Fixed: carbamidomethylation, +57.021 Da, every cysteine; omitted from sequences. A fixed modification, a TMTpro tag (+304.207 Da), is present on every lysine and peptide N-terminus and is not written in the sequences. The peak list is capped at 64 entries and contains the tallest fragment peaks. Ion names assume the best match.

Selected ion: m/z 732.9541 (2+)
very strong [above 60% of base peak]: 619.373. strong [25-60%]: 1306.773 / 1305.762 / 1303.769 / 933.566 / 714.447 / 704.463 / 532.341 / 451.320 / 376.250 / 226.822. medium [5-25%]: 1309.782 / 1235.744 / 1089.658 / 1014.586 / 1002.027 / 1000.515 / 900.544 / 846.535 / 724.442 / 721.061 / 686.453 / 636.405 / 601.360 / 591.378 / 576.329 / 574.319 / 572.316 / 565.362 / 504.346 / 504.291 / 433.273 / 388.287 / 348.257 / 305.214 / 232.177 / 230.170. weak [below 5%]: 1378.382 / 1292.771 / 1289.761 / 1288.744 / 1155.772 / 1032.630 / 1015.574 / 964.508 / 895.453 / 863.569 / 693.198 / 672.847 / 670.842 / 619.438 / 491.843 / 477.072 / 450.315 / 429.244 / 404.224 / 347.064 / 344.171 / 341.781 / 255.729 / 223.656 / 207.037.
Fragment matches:
  305.21 whole tag
  348.26 a1
  376.25 b1
  433.27 b2
  451.32 y1
  504.35 a3
  532.34 b3
  565.36 y2
  591.38 a4
  601.36 b4-H2O
  619.37 b4
  636.41 y3
  714.45 b5-H2O
  724.44 prec-NH3++
  846.54 y5
  900.54 b7
  933.57 y6
  1014.59 b8
  1032.63 y7
  1089.66 y8
Proposed sequence: AGVSIPANK
Match confidence: 99%
Modifications: only the fixed ones
Elemental formula: C53[13C]14H115N13[15N]4O18
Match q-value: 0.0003
Source protein: Flagellar motor protein MotB (motB, Q6MIX5)
Organism: Bdellovibrio bacteriovorus
Measured neutral mass: 1463.894 Da
Order not shown by the fragments: I5-P6

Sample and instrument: The sample comes from Bdellovibrio bacteriovorus HD100. Sample conditions: strain: HD100 and K-12 MG1655; material: cell pellet; genotype: wild type; medium: Ca/HEPES buffer. Digestion was done with trypsin. MS/MS acquired on Orbitrap Fusion Lumos.